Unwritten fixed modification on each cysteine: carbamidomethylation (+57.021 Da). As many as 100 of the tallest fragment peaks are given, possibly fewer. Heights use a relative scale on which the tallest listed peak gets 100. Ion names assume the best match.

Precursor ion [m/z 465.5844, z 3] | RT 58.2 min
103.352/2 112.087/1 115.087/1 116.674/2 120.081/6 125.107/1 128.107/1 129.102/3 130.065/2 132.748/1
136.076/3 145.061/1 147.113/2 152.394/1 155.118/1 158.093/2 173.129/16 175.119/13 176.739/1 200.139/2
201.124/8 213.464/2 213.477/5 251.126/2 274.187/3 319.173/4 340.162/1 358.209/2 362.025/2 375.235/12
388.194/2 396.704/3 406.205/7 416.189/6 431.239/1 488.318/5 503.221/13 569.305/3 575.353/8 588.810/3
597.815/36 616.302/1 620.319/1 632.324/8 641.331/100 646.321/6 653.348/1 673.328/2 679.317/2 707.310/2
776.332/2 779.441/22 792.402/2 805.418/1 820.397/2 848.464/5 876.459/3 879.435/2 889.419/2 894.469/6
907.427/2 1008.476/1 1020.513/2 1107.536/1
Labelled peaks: 175.119 (y1), 274.187 (y2), 375.235 (y3), 488.318 (y4), 575.353 (y5), 779.441 (y7), 894.469 (y8), 569.305 (y10++), 597.815 (y11++), 641.331 (y12++), 201.124 (b2), 616.302 (b6), 673.328 (b7), 820.397 (b8), 907.427 (b9), 1020.513 (b10), 158.093 (y1-NH3), 358.209 (y3-NH3), 876.459 (y8-H2O), 588.810 (y11-H2O++), 632.324 (y12-H2O++), 889.419 (b9-H2O), 173.129 (a2), 792.402 (a8), 879.435 (a9), 145.061 (internal SG), 388.194 (internal SGSR), 416.189 (internal GSRN(+0.98)), 112.087 (Imm-R-NH3), 120.081 (Imm-F)
Assignment: LSGSRN(+0.98)GFSITVR - 0.99
Modified residues: deamidation on N6
Chemical formula: C59H99N19O20
Matched intensity: 77%
From protein: CUB and sushi domain-containing protein 3 (Csmd3, A0A2B4RTT9)
Residues: 293-305
Protein's organism: Stylophora pistillata
Observed mass: 1393.731 Da
Stretches of unproven order: S4-R5

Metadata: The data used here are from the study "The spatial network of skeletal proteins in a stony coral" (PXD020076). Taxonomy: Stylophora pistillata. Sample details: material: skeleton (cleaned skeletal powder); treatment: BS3 cross-linking; extract: EDTA-soluble skeletal organic matrix. Proteins were proteolysed with trypsin. The instrument was Q Exactive HF.